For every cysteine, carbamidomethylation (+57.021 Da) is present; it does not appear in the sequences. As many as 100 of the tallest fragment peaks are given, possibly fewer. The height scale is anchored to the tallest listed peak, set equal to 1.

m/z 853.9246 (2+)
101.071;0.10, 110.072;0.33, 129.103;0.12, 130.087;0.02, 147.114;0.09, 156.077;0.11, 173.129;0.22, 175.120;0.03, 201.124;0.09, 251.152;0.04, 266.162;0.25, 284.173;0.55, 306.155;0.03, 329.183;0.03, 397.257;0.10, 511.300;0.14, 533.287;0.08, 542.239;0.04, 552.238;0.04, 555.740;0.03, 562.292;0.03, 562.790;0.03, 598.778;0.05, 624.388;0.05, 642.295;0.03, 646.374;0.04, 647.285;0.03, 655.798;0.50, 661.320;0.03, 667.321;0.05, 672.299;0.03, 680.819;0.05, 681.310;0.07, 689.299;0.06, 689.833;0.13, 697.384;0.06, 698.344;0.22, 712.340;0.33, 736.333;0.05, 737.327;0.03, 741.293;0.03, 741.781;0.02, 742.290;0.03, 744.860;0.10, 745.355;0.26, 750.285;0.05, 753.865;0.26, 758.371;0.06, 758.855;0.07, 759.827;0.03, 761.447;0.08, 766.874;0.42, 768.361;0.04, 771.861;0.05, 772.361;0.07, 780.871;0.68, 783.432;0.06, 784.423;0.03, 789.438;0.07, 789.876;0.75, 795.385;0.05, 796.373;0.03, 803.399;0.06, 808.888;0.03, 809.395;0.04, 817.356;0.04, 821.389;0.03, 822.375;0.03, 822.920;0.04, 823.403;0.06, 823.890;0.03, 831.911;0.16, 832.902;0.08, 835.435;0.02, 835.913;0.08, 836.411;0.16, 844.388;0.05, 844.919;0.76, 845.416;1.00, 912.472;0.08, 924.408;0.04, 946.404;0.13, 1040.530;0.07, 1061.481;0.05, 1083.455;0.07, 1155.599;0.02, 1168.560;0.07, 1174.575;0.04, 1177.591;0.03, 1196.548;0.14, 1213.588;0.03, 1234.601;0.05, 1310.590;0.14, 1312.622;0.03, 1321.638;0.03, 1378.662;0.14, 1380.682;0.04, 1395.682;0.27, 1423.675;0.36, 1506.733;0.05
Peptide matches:
  TVQGSGHQEHINIHK, carrying a sodium ion in place of a proton (+21.982 Da) at an undetermined site, 0.90
Organism: Mus musculus | Precursor neutral mass: 1705.835 Da
Explained peaks: y1 +K at 147.11; y2 +H at 284.17; y3 +I at 397.26; y4 +N at 511.30; y5 +I at 624.39; y6 +H at 761.45; y7 +E[Cation:Na] at 912.47; y8 +Q at 1040.53; y9 +H at 1177.59; y10 +G at 1234.60; y11 +S at 1321.64; y11²⁺ at 661.32; y12 +G at 1378.66; y12²⁺ at 689.83; y13 +Q at 1506.73; y13²⁺ at 753.87; y14²⁺ +V at 803.40; b2 +TV at 201.12; b3 +Q at 329.18; b7 at 667.32; b8 +Q at 795.39; b9 +E[Cation:Na] at 946.40; b10 +H at 1083.46; b10²⁺ at 542.24; b11 +I at 1196.55; b11²⁺ at 598.78; b12 +N at 1310.59; b12²⁺ at 655.80; b13 +I at 1423.68; b13²⁺ at 712.34; b14²⁺ +H at 780.87; y1-H2O at 129.10; y1-NH3 at 130.09; y2-H2O at 266.16; y13-H2O²⁺ at 744.86; y13-NH3²⁺ at 745.36; b12-NH3²⁺ at 647.29; b14-H2O²⁺ at 771.86; b14-NH3²⁺ at 772.36; a2 at 173.13; a13 at 1395.68; prec-H2O²⁺ at 844.92; prec-NH3²⁺ at 845.42; int(HI) at 251.15; immonium Q at 101.07; immonium H at 110.07

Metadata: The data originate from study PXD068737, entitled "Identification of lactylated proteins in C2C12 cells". The sample material stems from Mus musculus. Recorded for this sample: strain: C2C12; material: cells; treatment: lactate; dose: 50 mM; extract: anti-lactyl-lysine immunoprecipitation. Cleaved with trypsin. Which instrument and fragmentation? Orbitrap Exploris 480 and HCD.